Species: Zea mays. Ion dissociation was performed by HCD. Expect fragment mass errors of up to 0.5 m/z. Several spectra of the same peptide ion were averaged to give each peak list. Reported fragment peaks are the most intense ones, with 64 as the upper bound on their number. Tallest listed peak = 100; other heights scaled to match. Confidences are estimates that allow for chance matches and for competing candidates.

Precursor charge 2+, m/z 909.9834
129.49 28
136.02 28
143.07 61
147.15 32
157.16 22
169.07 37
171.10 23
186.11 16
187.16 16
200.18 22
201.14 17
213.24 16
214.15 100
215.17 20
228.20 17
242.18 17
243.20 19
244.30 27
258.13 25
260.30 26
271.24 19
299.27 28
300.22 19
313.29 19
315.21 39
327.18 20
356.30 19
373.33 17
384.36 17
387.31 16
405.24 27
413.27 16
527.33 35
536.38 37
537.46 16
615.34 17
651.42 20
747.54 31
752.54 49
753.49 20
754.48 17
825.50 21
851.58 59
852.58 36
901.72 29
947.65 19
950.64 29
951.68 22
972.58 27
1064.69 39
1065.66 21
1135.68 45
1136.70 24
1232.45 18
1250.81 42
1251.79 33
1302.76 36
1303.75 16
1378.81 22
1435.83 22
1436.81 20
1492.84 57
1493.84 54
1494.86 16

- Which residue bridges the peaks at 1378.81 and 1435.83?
  The spacing of 57.02 matches glycine (G), whose residue mass is 57.02.

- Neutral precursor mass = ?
  It is 1817.952 Da, since (m/z − 1.00728) × 2 gives that value.

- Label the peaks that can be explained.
  y1: 147.15
y2: 260.30
y3: 373.33
y4: 536.38
y5: 651.42
y6: 752.54
y7: 851.58
y8: 950.64
y9: 1064.69
y10: 1135.68
y11: 1250.81
y12: 1378.81
y13: 1435.83
y14: 1492.84
b2: 143.07
b3: 214.15
b4: 327.18
b5: 384.36
y2-H2O: 242.18
y2-NH3: 243.20
a3: 186.11
a4: 299.27
a6: 413.27
a5 or y3-NH3: 356.30
imm Y: 136.02
y4 isotope: 537.46
y6 isotope: 753.49
y7 isotope: 852.58
y8 isotope: 951.68
y9 isotope: 1065.66
y10 isotope: 1136.70
y11 isotope: 1251.79
y13 isotope: 1436.81
y14 isotope: 1493.84

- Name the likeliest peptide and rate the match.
  AAALGGQDANVVTDYILK (99%)

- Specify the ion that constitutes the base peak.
  m/z 214.15 is identified as b3, representing the first 3 residues (AAA), charge 1+.

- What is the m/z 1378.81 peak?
  m/z 1378.81 is due to y12, that is, the last 12 residues (QDANVVTDYILK), charge 1+.

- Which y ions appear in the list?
  y1, y2, y3, y4, y5, y6, y7, y8, y9, y10, y11, y12, y13 and y14.